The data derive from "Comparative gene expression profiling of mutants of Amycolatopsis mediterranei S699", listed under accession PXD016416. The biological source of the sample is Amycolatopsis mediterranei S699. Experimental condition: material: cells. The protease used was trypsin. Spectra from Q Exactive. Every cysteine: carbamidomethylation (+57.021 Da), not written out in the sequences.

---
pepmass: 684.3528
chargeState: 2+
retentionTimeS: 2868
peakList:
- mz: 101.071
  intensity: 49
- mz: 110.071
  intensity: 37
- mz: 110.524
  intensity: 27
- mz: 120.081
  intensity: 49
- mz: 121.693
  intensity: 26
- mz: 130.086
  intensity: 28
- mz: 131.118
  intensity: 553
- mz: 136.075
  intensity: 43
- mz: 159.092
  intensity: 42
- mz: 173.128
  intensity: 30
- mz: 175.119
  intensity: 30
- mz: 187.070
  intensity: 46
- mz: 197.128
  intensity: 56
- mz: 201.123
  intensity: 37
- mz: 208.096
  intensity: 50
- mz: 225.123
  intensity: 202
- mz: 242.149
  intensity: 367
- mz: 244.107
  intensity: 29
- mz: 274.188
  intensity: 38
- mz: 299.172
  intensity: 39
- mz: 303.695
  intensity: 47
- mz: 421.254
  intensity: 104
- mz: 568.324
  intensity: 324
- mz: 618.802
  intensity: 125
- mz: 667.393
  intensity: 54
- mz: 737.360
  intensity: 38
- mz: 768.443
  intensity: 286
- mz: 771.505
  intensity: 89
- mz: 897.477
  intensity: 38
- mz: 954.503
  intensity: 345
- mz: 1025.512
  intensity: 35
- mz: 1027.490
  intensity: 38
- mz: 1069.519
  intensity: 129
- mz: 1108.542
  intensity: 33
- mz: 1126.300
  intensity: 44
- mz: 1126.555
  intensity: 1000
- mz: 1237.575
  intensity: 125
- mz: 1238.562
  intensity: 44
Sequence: LQGDGETVFFRV (prob. 99%)
Mods: none | Calculated monoisotopic mass: 1366.6881 Da | Share of listed intensity explained: 73% | Backbone bonds with an ion: 9 of 11 | Source protein: Protocatechuate 3,4-dioxygenase, alpha subunit (RAM_09445, A0A9R0U782) | Location: 173-184
Interpreted peaks: {"1126.555": "y10", "242.149": "b2", "954.503": "y8", "568.324": "y4", "768.443": "y6", "225.123": "b2-NH3", "1069.519": "y9", "618.802": "y11-H2O^2", "1237.575": "y11-NH3", "421.254": "y3", "667.393": "y5", "101.071": "immonium Q", "120.081": "immonium F", "187.070": "GE internal", "299.172": "b3", "274.188": "y2", "897.477": "y7", "201.123": "TV internal", "1108.542": "y10-H2O", "173.128": "TV-CO internal"}